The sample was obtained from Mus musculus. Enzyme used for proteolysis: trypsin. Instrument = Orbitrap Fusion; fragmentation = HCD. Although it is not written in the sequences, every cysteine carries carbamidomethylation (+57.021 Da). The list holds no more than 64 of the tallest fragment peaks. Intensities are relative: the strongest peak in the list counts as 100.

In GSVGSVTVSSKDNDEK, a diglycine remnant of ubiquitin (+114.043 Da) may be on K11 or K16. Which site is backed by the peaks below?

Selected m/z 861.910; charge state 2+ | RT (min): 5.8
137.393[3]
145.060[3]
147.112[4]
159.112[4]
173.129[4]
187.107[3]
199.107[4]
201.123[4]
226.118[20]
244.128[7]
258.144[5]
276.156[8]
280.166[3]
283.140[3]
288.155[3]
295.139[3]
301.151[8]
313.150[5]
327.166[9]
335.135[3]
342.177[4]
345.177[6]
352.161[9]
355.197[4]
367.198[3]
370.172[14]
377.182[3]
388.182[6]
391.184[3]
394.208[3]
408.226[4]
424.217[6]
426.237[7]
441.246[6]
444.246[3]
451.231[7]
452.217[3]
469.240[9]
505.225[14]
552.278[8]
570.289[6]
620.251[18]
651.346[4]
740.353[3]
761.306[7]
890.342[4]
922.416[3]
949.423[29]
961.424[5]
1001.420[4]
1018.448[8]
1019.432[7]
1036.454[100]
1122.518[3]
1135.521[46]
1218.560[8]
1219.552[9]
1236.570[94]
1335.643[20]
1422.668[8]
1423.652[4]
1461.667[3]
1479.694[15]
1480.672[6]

Evidence: y1 at 147.112, y2 at 276.156 and y5 at 620.251. Fits K11. Does not fit K16. So it is K11: GSVGSVTVSSK(+114.04)DNDEK.

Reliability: secure
Assignments: y1 147.112; y2 276.156; y3 391.184; y4 505.225; y5 620.251; y7 949.423; y8 1036.454; y9 1135.521; y10 1236.570; y11 1335.643; y12 1422.668; y13 1479.694; y13²⁺ 740.353; b2 145.060; b3 244.128; b4 301.151; b5 388.182; y2-H2O 258.144; y8-H2O 1018.448; y8-NH3 1019.432; y10-H2O 1218.560; y10-NH3 1219.552; y13-H2O 1461.667; b3-H2O 226.118; b4-H2O 283.140; b5-H2O 370.172; b6-H2O 469.240; b7-H2O 570.289; int(SV-CO) 159.112; int(VT-CO) 173.129; int(SV) 187.107; int(VT) 201.123; int(SVT) 288.155; int(GSVT) 345.177